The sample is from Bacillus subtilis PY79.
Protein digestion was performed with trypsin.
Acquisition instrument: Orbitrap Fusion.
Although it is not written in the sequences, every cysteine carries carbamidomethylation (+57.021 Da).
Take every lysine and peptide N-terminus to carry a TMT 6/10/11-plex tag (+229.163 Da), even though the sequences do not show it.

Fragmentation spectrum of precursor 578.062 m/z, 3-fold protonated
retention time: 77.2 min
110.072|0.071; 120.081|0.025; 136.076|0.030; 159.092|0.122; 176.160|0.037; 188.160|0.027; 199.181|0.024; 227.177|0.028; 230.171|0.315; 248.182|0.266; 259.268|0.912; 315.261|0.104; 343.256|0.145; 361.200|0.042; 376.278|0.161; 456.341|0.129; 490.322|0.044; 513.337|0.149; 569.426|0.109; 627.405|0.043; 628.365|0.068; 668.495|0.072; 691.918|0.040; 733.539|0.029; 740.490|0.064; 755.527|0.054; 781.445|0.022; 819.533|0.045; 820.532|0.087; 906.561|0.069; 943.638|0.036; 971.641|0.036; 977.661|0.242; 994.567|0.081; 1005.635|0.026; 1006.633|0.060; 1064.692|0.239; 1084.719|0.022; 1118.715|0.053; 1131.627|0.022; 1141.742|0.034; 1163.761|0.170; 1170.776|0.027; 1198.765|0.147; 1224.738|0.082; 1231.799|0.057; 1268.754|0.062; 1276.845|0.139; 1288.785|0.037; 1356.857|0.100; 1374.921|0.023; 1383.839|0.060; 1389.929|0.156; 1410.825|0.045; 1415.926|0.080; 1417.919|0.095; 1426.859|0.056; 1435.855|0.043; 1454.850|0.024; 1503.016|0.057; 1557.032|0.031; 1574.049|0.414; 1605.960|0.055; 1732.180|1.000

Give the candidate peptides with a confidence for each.
IIIVSPFKK 0.99

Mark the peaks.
{"y1": 376.278, "y2": 733.539, "y4": 977.661, "y5": 1064.692, "y6": 1163.761, "y7": 1276.845, "y8": 1389.929, "b1": 343.256, "b2": 456.341, "b3": 569.426, "b4": 668.495, "b5": 755.527, "a1": 315.261, "p": 1732.180, "imm F": 120.081, "tag ion": 230.171}
Probably co-isolated: IIGGGLPIGAYGGK (3+, m/z 577.69): y3 490.322, b5 627.405, b6 740.490, y6 781.445